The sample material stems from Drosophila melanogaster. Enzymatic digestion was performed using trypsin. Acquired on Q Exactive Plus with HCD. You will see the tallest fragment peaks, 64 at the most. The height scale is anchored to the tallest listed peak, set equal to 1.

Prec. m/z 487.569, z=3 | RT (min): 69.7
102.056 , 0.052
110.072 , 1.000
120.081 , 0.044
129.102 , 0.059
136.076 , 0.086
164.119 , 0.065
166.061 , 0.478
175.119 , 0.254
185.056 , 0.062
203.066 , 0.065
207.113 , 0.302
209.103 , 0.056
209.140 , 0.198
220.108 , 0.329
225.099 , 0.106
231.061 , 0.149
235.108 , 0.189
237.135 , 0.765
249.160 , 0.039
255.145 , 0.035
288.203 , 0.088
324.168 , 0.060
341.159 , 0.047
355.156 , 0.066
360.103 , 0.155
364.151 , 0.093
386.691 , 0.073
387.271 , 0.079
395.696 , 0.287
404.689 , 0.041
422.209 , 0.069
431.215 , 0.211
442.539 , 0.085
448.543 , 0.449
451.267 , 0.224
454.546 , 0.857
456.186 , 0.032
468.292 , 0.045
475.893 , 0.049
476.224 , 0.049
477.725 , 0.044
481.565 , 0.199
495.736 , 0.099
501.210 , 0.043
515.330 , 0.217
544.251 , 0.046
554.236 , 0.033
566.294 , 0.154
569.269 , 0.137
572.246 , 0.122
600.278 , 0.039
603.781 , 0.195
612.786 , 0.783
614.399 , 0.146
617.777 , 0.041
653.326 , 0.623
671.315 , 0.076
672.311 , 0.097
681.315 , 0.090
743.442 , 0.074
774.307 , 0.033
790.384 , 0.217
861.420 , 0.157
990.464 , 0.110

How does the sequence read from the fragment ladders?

The neutral mass calculated from the precursor m/z 487.569 and charge 3+ is 1459.685 Da.

For the y series, read from the C-terminus and start from water plus a proton (19.018):
y1 175.119: +156.101 = R
y2 288.203: +113.084 = L/I
y3 451.267: +163.064 = Y
y4 566.294: +115.027 = D
y5 653.326: +87.032 = S
y6 790.384: +137.058 = H
y7 861.420: +71.036 = A
y8 990.464: +129.044 = E
Taking the last y ion from MH+ leaves 470.23 = a gap, left open

b fragments, read from the N-terminus, starting with one proton (1.007):
b2 237.135: +236.128 = a gap consistent with H + V
b3 324.168: +87.033 = S
b5 600.278: +276.110 = a gap consistent with E + F
b6 671.315: +71.037 = A

Between the cleavages of b 324.168 and y 990.464, by the precursor mass: 147.07 = F

These singly charged ions give only part of the sequence: <236.128>SFEAHSDYLR. L stands for leucine or isoleucine, which have the same mass.

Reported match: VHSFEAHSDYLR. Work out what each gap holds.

Gap 236.128 -> VH (236.127)
Peptide mass: 1459.684 Da (calculated).

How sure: very strong, 99%
Explained peaks: y1 (175.12); y2 (288.20); y3 (451.27); y4 (566.29); y5 (653.33); y6 (790.38); y6 2+ (395.70); y7 (861.42); y7 2+ (431.22); y8 (990.46); y8 2+ (495.74); y9 2+ (569.27); y10 2+ (612.79); y11 2+ (681.32); y11 3+ (454.55); b2 (237.14); b3 (324.17); b5 (600.28); b6 (671.32); b7 2+ (404.69); y6-H2O 2+ (386.69); y7-H2O 2+ (422.21); y10-H2O 2+ (603.78); y11-H2O 2+ (672.31); a2 (209.14); precursor-H2O 3+ (481.57); SD-H2O internal (185.06); SD internal (203.07); SF-CO internal (207.11); AH internal (209.10); HS internal (225.10); SF internal (235.11); SFE internal (364.15); HSFE internal (501.21); immonium E (102.06); immonium H (110.07); immonium F (120.08); immonium Y (136.08)